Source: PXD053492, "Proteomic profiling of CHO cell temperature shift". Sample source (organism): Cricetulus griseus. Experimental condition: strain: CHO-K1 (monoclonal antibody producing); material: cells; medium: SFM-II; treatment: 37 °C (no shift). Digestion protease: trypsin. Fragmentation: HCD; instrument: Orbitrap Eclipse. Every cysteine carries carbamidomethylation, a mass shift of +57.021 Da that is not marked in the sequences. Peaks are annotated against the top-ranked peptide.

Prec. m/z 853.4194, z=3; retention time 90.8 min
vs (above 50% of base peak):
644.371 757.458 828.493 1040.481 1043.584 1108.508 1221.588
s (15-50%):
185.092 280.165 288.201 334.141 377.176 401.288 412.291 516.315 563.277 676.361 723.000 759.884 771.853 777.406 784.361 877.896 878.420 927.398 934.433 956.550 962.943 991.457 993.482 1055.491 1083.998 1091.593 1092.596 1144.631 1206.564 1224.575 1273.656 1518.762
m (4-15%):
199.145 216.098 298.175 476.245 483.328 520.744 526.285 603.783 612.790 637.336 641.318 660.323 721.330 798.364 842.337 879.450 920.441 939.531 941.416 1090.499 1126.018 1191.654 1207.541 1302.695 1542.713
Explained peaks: y3 +SDR = 377.18; y4 +V = 476.25; y5 +S = 563.28; y6 +L = 676.36; y7 +T = 777.41; y9 +DT = 993.48; y10 +D = 1108.51; y11 +L = 1221.59; y14 +PSI = 1518.76; y14++ = 759.88; b2 +VV = 199.15; b8 = 927.40; b9 +L = 1040.48; b9++ = 520.74; b11 +PS = 1224.58; b11++ = 612.79; y10-H2O = 1090.50; b11-H2O = 1206.56; b11-NH3 = 1207.54; b11-H2O++ = 603.78; b12-H2O++ = 660.32; int. LPS-H2O = 280.17; int. LPS = 298.18; int. PSILD = 526.29
Possible peptides: {"VVSCHSQELPSILDDTTLSVSDR": 0.99}
Intensity explained: 40%
Bonds covered: 12 of 22
Protein match: Condensin complex subunit 1 (Ncapd2, A0A9J7GFE8)
Location: 88-110
Taxon: Cricetulus griseus
Observed mass: 2557.236 Da
Order not shown by the fragments: S3-E8, P10-S11, D15-T16, S21-R23